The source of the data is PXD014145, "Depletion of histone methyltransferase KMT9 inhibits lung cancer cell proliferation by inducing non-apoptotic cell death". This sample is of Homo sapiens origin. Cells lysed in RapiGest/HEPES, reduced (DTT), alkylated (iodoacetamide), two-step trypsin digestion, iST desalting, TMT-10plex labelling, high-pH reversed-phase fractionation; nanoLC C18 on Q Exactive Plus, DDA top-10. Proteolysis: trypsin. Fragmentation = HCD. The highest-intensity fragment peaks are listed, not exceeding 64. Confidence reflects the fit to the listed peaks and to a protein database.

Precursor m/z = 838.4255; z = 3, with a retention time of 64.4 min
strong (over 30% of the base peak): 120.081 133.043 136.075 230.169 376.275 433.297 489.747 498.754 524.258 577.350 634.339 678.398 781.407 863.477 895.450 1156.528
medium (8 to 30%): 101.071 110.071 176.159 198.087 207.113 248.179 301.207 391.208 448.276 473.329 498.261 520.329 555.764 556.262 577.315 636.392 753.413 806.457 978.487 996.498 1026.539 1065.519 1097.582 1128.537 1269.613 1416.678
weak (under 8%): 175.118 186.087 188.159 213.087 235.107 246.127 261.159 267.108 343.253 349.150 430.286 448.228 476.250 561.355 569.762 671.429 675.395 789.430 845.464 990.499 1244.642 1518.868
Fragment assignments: 376.275 y1 +K[+229.1629] | 433.297 y2 +G | 520.329 y3 +S | 577.350 y4 +G | 678.398 y5 +T | 806.457 y6 +Q | 863.477 y7 +G | 1026.539 y8 +Y | 1097.582 y9 +A | 1244.642 y10 +F | 301.207 b1 +[+229.1629]-A | 448.276 b2 +F | 577.315 b3 +E | 634.339 b4 +G | 781.407 b5 +F | 895.450 b6 +N | 996.498 b7 +T | 1156.528 b8 +C[+57.0215] | 1269.613 b9 +L | 1416.678 b10 +F | 789.430 y6-NH3 | 845.464 y7-H2O | 978.487 b7-H2O | 753.413 a5 | 1128.537 a8 | 186.087 internal GQ | 207.113 internal AY-CO | 235.107 internal AY | 261.159 internal LF | 349.150 internal YGQ | 101.071 imm. Q | 120.081 imm. F | 133.043 imm. C(cam) | 136.075 imm. Y | 230.169 whole tag
Possible sequences: {"[+229.1629]-AFEGFNTC[+57.0215]LFAYGQTGSGK[+229.1629]": "99%"}
Mods: a TMT 6/10/11-plex tag on the N-terminus, carbamidomethylation on C8 and a TMT 6/10/11-plex tag on K19; Theoretical neutral mass: 2512.2462 Da; Explained intensity: 73%; Cleavages seen: 18 of 18; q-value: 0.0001; Source protein: Kinesin-like protein KIF14 (KIF14, Q15058); Protein positions: 435-453; Taxon: Homo sapiens; Precursor neutral mass: 2512.255 Da; Order not fixed by the main ion series: none